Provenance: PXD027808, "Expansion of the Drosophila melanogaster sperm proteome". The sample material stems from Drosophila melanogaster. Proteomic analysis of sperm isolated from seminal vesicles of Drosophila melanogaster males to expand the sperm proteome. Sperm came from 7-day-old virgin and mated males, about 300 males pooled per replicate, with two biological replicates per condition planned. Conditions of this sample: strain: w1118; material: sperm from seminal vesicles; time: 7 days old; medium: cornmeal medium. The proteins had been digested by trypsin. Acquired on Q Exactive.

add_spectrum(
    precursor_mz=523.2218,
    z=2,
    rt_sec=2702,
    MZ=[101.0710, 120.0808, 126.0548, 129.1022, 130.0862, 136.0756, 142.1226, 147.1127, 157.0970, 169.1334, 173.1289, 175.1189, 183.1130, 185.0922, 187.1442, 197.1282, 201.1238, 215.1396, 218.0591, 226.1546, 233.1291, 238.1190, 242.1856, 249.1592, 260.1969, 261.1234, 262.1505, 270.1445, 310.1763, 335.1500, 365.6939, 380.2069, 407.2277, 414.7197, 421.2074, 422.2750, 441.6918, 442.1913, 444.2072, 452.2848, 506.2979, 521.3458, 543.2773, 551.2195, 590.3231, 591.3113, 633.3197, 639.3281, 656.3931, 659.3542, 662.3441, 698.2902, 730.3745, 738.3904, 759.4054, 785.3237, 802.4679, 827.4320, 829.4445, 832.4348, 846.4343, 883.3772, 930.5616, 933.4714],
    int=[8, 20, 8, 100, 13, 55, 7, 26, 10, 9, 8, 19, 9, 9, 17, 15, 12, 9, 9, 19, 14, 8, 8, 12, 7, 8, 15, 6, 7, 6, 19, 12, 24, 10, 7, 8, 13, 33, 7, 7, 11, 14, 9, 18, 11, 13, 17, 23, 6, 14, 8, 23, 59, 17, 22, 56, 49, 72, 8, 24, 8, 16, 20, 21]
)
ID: YPSFSEC[Carbamidomethyl]R
Conf.: 99%
Next best: nothing close
Calculated monoisotopic mass: 1044.4335 Da; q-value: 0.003; Observed mass: 1044.429 Da; Order not fixed by the main ion series: S5-E6
Fragment annotation:
ion	m/z
y1	175.1189
y2	335.1500
y4	551.2195
y5	698.2902
y6	785.3237
y7++	441.6918
b2	261.1234
a2	233.1291
Imm-F	120.0808
Imm-Y	136.0756
Further peaks fit a co-eluting peptide: GC[Carbamidomethyl]PKPVVPPPEPYK/3 at m/z 522.28, with y1 147.1127, b2 218.0591, y2 310.1763, y3 407.2277, y5 633.3197, b6 639.3281, y6 730.3745, b7 738.3904, y7 827.4320